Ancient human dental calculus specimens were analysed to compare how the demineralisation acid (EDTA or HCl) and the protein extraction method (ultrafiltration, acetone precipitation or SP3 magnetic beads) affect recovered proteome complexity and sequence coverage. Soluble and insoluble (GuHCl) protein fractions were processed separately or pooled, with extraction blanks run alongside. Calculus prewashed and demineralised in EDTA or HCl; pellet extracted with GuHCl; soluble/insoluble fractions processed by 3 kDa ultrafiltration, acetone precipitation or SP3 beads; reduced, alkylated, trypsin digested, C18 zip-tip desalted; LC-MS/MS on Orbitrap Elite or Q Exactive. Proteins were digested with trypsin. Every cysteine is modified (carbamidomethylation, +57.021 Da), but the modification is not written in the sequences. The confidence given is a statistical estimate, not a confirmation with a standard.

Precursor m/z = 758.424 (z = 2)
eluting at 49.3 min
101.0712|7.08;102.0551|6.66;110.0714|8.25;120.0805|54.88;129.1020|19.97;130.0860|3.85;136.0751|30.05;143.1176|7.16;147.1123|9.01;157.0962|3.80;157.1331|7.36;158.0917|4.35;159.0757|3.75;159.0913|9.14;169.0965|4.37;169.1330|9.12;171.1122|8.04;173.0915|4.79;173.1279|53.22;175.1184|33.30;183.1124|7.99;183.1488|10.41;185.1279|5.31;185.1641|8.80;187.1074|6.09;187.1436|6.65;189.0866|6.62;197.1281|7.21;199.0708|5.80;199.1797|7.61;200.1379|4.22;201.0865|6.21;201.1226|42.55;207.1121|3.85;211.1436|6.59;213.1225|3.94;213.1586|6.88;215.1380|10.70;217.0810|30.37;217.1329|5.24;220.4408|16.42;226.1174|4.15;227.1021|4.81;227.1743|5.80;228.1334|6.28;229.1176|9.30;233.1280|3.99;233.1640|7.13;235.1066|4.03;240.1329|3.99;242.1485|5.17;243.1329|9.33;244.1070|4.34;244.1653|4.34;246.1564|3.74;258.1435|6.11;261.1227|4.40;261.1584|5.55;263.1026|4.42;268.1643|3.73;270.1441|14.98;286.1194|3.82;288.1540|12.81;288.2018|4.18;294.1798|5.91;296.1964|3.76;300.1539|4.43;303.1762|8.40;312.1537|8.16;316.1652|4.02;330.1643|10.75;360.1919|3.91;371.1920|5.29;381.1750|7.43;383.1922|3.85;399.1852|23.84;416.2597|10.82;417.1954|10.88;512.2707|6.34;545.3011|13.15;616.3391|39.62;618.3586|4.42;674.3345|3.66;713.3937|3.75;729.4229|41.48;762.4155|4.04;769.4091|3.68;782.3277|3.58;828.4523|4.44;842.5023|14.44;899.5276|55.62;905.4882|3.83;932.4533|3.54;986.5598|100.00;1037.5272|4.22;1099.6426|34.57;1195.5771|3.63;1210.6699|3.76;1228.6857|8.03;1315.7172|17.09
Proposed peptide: SLSELSGLLAELQR
Match probability: 99%
Other possibilities: none in contention
PTMs: none | Calculated monoisotopic mass: 1514.8304 Da | Intensity explained: 65% | Backbone bonds with an ion: 12 of 13 | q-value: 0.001 | Residues whose order the peaks leave open: S1-L2
Fragment matches:
m/z 101.0712: immonium Q
m/z 102.0551: immonium E
m/z 143.1176: int(GL-CO)
m/z 157.1331: int(LA-CO)
m/z 158.0917: y1-NH3
m/z 171.1122: int(GL)
m/z 173.0915: int(AE-CO)
m/z 173.1279: a2
m/z 175.1184: y1
m/z 183.1124: b2-H2O
m/z 185.1279: int(LA)
m/z 189.0866: int(SE-CO)
m/z 199.0708: int(SE-H2O)
m/z 199.1797: int(LL-CO)
m/z 201.0865: int(AE)
m/z 201.1226: b2
m/z 215.1380: int(EL-CO)
m/z 217.0810: int(SE)
m/z 227.1743: int(LL)
m/z 240.1329: int(LSG-H2O)
m/z 242.1485: int(LQ)
m/z 243.1329: int(EL)
m/z 258.1435: int(LSG)
m/z 270.1441: b3-H2O
m/z 288.1540: b3
m/z 303.1762: y2
m/z 312.1537: int(LSE-H2O)
m/z 330.1643: int(LSE)
m/z 371.1920: int(ELQ)
m/z 399.1852: b4-H2O
m/z 416.2597: y3
m/z 417.1954: b4
m/z 512.2707: b5-H2O
m/z 545.3011: y4
m/z 616.3391: y5
m/z 674.3345: b7
m/z 729.4229: y6
m/z 769.4091: b8-H2O
m/z 842.5023: y7
m/z 899.5276: y8
m/z 986.5598: y9
m/z 1099.6426: y10
m/z 1210.6699: y11-H2O
m/z 1228.6857: y11
m/z 1315.7172: y12